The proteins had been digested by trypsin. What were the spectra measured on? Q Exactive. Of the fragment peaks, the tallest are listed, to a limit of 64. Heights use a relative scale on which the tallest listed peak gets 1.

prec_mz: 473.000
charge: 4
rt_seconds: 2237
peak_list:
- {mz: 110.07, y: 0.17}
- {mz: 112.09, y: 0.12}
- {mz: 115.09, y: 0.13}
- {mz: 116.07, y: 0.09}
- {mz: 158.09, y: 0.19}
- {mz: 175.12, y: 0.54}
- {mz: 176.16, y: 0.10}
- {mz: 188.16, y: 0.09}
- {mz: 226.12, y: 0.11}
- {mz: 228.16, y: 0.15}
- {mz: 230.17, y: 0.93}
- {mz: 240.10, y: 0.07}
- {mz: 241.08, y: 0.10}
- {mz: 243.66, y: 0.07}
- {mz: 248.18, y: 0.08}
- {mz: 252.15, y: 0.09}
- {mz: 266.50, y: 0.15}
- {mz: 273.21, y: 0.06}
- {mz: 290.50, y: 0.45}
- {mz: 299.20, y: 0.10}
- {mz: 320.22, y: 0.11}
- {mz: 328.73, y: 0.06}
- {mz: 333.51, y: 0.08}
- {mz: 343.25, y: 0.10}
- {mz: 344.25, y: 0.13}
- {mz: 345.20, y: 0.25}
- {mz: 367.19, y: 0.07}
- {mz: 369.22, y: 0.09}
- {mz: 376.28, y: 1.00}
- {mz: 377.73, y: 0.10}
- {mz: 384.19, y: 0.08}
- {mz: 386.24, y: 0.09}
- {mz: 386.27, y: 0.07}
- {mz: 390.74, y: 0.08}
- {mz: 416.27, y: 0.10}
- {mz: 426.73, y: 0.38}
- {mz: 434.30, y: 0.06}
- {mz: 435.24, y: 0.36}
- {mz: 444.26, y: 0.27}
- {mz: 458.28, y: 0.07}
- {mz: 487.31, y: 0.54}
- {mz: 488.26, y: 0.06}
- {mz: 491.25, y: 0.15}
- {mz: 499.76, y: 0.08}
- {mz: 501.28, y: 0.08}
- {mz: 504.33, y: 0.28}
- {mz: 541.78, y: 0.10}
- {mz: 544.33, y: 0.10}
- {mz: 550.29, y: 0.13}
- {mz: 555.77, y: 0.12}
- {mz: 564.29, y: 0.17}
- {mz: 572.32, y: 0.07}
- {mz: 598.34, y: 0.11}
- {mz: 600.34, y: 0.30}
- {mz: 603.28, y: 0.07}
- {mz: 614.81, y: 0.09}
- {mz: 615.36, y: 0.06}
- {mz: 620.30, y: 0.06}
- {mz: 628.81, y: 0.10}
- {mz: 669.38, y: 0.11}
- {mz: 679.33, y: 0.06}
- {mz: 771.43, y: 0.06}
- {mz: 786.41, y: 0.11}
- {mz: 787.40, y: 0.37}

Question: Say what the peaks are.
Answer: {"376.28": "y1", "230.17": "cleaved tag", "487.31": "y2-NH3", "290.50": "b5+++", "426.73": "b5-NH3++", "435.24": "b5++", "504.33": "y2", "564.29": "b7++", "491.25": "b6-NH3++", "555.77": "b7-NH3++", "112.09": "imm R-NH3", "320.22": "b3++", "628.81": "b8++", "377.73": "b4++", "369.22": "b4-NH3++", "252.15": "b4+++", "499.76": "b6++", "333.51": "b6+++", "386.27": "b1", "615.36": "y3-H2O", "620.30": "b8-NH3++"}

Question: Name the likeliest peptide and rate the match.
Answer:
#1 [TMT6plex]-RPRDDEEEEQK[TMT6plex]	99%

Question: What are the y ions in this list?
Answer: y1 and y2.

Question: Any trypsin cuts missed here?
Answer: Yes, 1: after R3.